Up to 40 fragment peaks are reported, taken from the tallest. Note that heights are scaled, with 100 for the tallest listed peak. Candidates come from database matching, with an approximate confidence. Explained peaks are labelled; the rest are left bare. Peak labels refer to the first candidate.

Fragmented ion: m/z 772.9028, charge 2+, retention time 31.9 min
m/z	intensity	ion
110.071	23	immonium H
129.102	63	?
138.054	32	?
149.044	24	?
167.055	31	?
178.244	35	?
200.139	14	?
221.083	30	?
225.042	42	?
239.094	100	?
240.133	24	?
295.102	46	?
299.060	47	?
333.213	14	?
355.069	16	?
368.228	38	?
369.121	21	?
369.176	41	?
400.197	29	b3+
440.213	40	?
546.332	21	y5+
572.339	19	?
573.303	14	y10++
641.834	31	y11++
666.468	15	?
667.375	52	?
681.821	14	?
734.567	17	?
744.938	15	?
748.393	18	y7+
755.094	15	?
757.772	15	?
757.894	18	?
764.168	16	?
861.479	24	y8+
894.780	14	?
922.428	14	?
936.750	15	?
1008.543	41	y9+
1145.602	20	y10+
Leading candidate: VYHHFISDGVRKS - 99%
Calculated monoisotopic mass: 1543.7896 Da | Precursor mass error: +1.0 ppm | Backbone bonds with an ion: 6 of 12 | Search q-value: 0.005 | Protein match: Complement C3 (C3, P01024) | Location: 916-928 | Taxon: Homo sapiens | Precursor neutral mass: 1543.791 Da

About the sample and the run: Organism(s): Homo sapiens. The sample: material: tumor tissue; clinical group: clear cell renal cell carcinoma; extract: HLA class II peptides (Tü39 and L243 immunoprecipitation). Enzyme field: none; sample not digested. The instrument was LTQ Orbitrap, and the fragmentation method was HCD.